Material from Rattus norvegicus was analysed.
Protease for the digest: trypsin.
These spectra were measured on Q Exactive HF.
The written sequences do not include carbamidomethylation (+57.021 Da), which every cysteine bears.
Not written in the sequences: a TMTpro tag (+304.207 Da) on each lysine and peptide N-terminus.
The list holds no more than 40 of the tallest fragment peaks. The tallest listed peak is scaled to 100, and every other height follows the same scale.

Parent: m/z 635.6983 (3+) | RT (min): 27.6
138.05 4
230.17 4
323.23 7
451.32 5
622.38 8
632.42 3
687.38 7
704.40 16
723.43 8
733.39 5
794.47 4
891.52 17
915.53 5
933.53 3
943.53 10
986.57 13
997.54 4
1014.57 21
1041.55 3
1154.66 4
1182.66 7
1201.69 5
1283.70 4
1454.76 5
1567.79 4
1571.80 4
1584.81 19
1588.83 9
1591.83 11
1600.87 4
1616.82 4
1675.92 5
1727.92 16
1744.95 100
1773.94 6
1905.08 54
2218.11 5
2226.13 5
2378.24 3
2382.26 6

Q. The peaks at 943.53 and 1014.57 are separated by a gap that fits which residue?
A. Spacing 71.04 -> alanine (A), residue mass 71.04.

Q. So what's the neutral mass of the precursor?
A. Neutral mass = 3 × (m/z − 1.00728) = 1904.073 Da.

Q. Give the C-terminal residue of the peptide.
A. Lysine, i.e. K.

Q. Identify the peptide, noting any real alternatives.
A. AGRDPAAAPATGNK (prob. 0.99)

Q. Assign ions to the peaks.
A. y1 (451.32); y3 (622.38); b4-NH3 (687.38); b4 (704.40); y4 (723.43); y5 (794.47); y6 (891.52); a7 (915.53); b7 (943.53); a8 (986.57); b8-NH3 (997.54); b8 (1014.57); a10 (1154.66); b10 (1182.66); y10 (1201.69); b11 (1283.70); b13 (1454.76); precursor (1905.08)

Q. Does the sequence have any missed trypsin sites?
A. Total missed: 1 (after R3).